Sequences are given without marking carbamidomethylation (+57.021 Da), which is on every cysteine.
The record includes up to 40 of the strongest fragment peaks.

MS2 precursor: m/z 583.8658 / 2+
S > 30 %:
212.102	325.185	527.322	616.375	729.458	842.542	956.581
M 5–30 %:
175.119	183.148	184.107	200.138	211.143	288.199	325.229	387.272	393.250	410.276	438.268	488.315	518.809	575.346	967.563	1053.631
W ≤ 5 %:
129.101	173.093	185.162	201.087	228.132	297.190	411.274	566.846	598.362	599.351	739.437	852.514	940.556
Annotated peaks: y1 = 175.119, a2 = 183.148, internal PN-CO = 184.107, internal NI-CO = 200.138, b2 = 211.143, internal PN = 212.102, internal NI = 228.132, y2 = 288.199, a3 = 297.190, b3 = 325.185, y3 = 387.272, a4 = 410.276, b4 = 438.268, y4 = 488.315, y9-NH3 2+ = 518.809, y9 2+ = 527.322, precursor-NH3 2+ = 575.346, y5-H2O = 598.362, y5-NH3 = 599.351, y5 = 616.375, y6 = 729.458, y7 = 842.542, y8 = 956.581, y9 = 1053.631
Assignment: LPNILQTVLR (99%)
Chemical formula: C53H95N15O14
Theoretical neutral mass: 1165.7183 Da
Error: -1.1 ppm
From protein: Serine/threonine-protein phosphatase 6 regulatory subunit (saps-1, B2D6K9)
Residues: 344-353

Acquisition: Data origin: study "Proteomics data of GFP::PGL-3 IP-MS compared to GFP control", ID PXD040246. Taxonomy: Caenorhabditis elegans. Conditions of this sample: material: embryos; treatment: heat stress (26 °C); extract: GFP-Trap immunoprecipitation. The protease used was trypsin. Note that the data were acquired on Orbitrap Exploris 480 with HCD fragmentation.